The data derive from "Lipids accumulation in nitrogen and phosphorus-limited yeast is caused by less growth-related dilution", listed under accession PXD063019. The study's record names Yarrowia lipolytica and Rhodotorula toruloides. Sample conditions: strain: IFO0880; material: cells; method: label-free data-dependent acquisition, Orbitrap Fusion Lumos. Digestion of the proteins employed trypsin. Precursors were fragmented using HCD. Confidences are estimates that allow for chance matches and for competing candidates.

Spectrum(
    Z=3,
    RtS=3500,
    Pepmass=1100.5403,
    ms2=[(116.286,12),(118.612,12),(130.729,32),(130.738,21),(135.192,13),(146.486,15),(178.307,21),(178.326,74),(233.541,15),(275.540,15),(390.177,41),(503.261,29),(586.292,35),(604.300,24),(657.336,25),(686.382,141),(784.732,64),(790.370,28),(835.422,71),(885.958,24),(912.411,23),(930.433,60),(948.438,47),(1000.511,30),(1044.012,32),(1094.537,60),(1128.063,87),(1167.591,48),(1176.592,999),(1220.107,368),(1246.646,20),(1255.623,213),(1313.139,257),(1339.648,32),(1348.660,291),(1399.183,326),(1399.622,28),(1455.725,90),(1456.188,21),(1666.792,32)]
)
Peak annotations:
686.382 → y6+
835.422 → y16++
885.958 → y17++
1000.511 → y20++
1044.012 → y21++
1128.063 → y23++
1176.592 → y24++
1220.107 → y25++
1255.623 → y26++
1313.139 → y27++
1348.660 → y28++
1399.183 → y29++
1455.725 → y30++
390.177 → b4+
503.261 → b5+
604.300 → b6+
790.370 → b8+
948.438 → b10+
1167.591 → y24-H2O++
586.292 → b6-H2O+
657.336 → b7-H2O+
930.433 → b10-H2O+
1094.537 → precursor-H2O+++
Ranking:
1. FGGQLTADASPPASGATTPTGLGSAERDPATLER [0.90]
Calculated monoisotopic mass: 3298.6066 Da
Share of listed intensity explained: 88%
Bond coverage: 13 of 33
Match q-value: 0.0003
Measured neutral mass: 3298.599 Da
Order taken from the database: F1-Q4, P12-A13, G15-T17, P19-D28, P29-R34